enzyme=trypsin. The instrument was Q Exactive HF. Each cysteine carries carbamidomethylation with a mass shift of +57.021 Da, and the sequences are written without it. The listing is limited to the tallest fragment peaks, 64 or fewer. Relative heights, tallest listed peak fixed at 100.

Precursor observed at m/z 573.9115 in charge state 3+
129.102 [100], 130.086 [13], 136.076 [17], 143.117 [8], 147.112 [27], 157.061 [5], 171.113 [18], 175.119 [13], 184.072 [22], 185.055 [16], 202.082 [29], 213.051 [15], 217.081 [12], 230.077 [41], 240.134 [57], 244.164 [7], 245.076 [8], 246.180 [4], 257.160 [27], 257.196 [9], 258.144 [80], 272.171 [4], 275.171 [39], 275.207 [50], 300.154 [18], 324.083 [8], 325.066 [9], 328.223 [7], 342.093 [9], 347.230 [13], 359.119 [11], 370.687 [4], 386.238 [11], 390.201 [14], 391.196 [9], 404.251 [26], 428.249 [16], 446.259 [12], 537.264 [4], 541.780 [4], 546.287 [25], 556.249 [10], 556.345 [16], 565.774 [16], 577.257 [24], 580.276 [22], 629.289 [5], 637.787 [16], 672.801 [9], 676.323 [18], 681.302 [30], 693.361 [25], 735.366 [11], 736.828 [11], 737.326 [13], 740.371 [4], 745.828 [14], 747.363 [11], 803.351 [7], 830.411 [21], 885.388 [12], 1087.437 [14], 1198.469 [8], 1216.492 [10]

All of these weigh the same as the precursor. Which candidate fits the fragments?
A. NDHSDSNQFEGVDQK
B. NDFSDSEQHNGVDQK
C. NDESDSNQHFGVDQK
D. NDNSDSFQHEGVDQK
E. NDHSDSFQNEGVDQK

C: NDESDSNQHFGVDQK. b and y ion matches: 8 for A, 7 for B, 12 for C, 7 for D and 8 for E.

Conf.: very high, 99%
Assignments:
- 147.112: y1+
- 275.171: y2+
- 390.201: y3+
- 546.287: y5+
- 693.361: y6+
- 830.411: y7+
- 580.276: y10++
- 637.787: y11++
- 681.302: y12++
- 745.828: y13++
- 230.077: b2+
- 359.119: b3+
- 129.102: y1-H2O+
- 130.086: y1-NH3+
- 257.160: y2-H2O+
- 258.144: y2-NH3+
- 676.323: y6-NH3+
- 672.801: y12-NH3++
- 736.828: y13-H2O++
- 213.051: b2-NH3+
- 342.093: b3-NH3+
- 202.082: a2+
- 217.081: internal-ES
- 245.076: internal-DE
- 737.326: y13-H2O++ M+1